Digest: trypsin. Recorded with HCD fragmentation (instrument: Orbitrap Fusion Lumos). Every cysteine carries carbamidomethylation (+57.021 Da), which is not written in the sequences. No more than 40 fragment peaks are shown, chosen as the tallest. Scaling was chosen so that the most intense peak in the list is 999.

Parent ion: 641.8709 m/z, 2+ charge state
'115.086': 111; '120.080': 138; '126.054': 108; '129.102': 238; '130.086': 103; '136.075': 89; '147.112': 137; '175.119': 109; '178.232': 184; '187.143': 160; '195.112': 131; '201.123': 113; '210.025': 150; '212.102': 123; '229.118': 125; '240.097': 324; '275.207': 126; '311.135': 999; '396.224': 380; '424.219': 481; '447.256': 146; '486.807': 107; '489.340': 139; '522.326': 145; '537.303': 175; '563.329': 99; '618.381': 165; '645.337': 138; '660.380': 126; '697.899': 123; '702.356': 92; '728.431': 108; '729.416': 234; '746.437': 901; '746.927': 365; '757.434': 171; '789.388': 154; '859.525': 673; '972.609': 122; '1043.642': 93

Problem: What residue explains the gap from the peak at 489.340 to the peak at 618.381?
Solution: It works out to 129.041, which fits glutamate (E) (residue mass 129.043).

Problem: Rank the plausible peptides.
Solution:
1. (-17.03)-QQALIQETLKK 99%

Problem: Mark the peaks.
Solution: 129.102: y1-H2O | 130.086: y1-NH3 | 147.112: y1 | 212.102: a2 | 240.097: b2 | 275.207: y2 | 311.135: b3 | 396.224: a4 | 424.219: b4 | 486.807: y8(2+) | 489.340: y4 | 522.326: y9(2+) | 537.303: b5 | 618.381: y5 | 728.431: y6-H2O | 729.416: y6-NH3 | 746.437: y6 | 859.525: y7 | 972.609: y8 | 1043.642: y9

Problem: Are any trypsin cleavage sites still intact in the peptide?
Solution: No cut occurred after K10, so the count is 1.